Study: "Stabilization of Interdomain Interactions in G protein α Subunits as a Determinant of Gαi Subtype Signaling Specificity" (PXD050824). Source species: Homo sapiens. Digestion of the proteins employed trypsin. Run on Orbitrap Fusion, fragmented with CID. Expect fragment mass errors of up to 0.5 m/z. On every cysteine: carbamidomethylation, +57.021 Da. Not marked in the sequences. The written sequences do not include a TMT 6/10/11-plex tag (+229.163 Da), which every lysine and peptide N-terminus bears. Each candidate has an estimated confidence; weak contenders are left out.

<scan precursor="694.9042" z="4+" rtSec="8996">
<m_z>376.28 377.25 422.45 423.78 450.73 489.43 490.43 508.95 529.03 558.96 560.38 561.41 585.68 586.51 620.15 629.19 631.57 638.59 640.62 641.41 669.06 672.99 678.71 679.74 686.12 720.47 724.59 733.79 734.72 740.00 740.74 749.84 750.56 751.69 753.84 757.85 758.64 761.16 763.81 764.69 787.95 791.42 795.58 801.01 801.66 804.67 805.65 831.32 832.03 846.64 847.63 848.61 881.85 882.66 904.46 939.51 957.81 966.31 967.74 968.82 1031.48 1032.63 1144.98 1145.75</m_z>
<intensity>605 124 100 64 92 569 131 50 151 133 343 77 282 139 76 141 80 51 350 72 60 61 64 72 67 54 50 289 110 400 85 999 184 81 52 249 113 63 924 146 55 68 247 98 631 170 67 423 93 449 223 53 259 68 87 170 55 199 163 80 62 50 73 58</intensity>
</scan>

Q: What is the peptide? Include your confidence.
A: TAAFLLPILSQIYTDGPGEALK - confident, 99%

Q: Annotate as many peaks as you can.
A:
376.28,y1
489.43,y2
560.38,y3
422.45,y6²⁺
558.96,y9²⁺
640.62,y10²⁺
761.16,y12²⁺
804.67,y13²⁺
966.31,y16²⁺
846.64,b6
529.03,b8²⁺
585.68,b9²⁺
629.19,b10²⁺
749.84,b12²⁺
831.32,b13²⁺
881.85,b14²⁺
939.51,b15²⁺
967.74,b16²⁺
795.58,y13-H2O²⁺
740.74,b12-H2O²⁺
377.25,y1 isotope
490.43,y2 isotope
561.41,y3 isotope
847.63,b6 isotope

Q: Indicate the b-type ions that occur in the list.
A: b6, b8, b9, b10, b12, b13, b14, b15 and b16.

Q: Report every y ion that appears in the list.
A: y1, y2, y3, y6, y9, y10, y12, y13 and y16.

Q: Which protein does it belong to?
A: ATP-dependent RNA helicase DDX3Y (DDX3Y, O15523), residues 229 to 250.

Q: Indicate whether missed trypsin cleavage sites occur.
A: None.